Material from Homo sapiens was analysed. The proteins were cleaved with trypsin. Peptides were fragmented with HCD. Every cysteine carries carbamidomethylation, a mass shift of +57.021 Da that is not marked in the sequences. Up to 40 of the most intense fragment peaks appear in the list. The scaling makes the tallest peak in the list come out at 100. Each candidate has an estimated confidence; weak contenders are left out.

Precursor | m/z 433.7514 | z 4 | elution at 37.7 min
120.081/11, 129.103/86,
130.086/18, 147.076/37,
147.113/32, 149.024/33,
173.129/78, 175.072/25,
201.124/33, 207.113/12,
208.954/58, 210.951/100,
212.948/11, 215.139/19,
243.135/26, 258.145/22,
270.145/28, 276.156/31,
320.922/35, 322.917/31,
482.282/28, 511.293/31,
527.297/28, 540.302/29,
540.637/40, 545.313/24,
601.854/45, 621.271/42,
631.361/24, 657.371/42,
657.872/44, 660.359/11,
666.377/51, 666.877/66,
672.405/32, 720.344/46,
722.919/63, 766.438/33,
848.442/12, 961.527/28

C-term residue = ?
Lysine, K.

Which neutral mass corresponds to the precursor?
Neutral mass = 4 × (m/z − 1.00728) = 1730.976 Da.

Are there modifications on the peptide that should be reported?
No.

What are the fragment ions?
y1 (147.113), y2 (276.156), y5 (621.271), y6 (720.344), y7 (848.442), y8 (961.527), y9²⁺ (545.313), y10²⁺ (601.854), y11²⁺ (666.377), y12²⁺ (722.919), y12³⁺ (482.282), y13²⁺ (766.438), y13³⁺ (511.293), y14³⁺ (540.302), b2 (201.124), y1-H2O (129.103), y1-NH3 (130.086), y2-H2O (258.145), y11-H2O²⁺ (657.371), b3-H2O (270.145), a2 (173.129), internal SS-CO (147.076), internal SS (175.072), internal LE-CO (215.139), internal LE (243.135), y14³⁺+i (540.637), y11-H2O²⁺+i (657.872), y11²⁺+i (666.877)

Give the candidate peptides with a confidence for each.
ISSLEIKLKVSEEEK
Match probability: 99%

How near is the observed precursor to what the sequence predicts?
With a calculated m/z of 433.7489, the error comes to +5.7 ppm.

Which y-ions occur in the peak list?
y1, y2, y5, y6, y7, y8, y9, y10, y11, y12, y13 and y14.